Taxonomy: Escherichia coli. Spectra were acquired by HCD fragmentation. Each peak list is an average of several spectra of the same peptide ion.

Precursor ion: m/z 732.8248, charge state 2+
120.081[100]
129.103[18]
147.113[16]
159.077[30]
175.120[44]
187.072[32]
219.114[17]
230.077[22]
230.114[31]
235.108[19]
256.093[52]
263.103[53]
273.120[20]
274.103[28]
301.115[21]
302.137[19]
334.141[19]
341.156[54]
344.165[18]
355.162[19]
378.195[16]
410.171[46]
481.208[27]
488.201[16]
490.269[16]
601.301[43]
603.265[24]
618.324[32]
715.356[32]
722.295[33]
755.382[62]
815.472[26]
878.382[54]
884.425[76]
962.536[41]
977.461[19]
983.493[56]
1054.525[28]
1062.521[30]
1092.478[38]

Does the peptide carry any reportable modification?
Nope.

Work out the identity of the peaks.
a2	159.08
b2	187.07
b3-H2O	256.09
b3	274.10
internal-SVD	302.14
y3	341.16
b4-H2O	355.16
internal-VSYM	481.21
b5	488.20
y6	722.30
y8	878.38
y9	977.46
y10	1092.48

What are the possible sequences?
DASVDVGVSYMHGQ, probability 99%

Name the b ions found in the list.
b2, b3 and b5.

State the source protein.
Long-chain fatty acid transport protein (fadL, P10384), residues 405 to 418.